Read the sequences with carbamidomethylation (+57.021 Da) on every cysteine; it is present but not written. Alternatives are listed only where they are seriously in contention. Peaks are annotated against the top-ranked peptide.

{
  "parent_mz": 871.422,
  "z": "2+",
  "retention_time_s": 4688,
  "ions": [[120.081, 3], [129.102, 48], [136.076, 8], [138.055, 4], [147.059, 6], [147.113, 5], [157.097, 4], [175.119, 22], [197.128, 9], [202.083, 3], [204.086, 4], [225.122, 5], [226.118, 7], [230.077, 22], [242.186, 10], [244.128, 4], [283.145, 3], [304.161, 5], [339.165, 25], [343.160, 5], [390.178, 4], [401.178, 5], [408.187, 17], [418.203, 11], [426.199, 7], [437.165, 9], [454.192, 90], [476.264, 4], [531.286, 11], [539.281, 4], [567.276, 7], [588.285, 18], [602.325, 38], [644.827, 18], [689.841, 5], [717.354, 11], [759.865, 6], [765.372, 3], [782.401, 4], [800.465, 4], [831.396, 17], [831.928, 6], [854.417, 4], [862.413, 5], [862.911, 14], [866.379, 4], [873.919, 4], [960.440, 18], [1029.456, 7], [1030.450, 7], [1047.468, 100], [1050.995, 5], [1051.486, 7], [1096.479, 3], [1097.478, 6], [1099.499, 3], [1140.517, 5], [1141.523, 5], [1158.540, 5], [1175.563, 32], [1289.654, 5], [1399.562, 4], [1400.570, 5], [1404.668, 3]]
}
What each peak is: 175.119 is y1 +R | 304.161 is y2 +E | 418.203 is y3 +N | 531.286 is y4 +L | 602.325 is y5 +A | 717.354 is y6 +D | 831.396 is y7 +N | 960.440 is y8 +E | 1047.468 is y9 +S | 1175.563 is y10 +K | 588.285 is y10++ | 644.827 is y11++ +L | 225.122 is b2 +(pyro)-QI | 339.165 is b3 +N | 454.192 is b4 +D | 567.276 is b5 +L | 782.401 is b7 +KS | 1140.517 is b10 +END | 401.178 is y3-NH3 | 1029.456 is y9-H2O | 1030.450 is y9-NH3 | 1158.540 is y10-NH3 | 437.165 is b4-NH3 | 765.372 is b7-NH3 | 197.128 is a2 | 426.199 is a4 | 539.281 is a5 | 862.413 is prec-H2O++ | 862.911 is prec-NH3++ | 202.083 is internal-ND-CO | 230.077 is internal-ND | 242.186 is internal-LK | 343.160 is internal-IND | 1141.523 is b10 isotope
Sequences that fit:
- (pyro)-QINDLKSENDALNER [secure, 99%]
PTMs: cyclisation to pyroglutamate on the N-terminus
Formula: C71H116N22O29
Calculated mass: 1740.8279 Da
Explained intensity: 74%
Bonds covered: 13 of 14
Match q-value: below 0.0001
From protein: Microtubule-associated tumor suppressor 1 homolog (Mtus1, Q5HZI1)
Measured neutral mass: 1740.829 Da
Residues whose order the peaks leave open: Q1-I2

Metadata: The sample derives from Mus musculus. Protease for the digest: trypsin.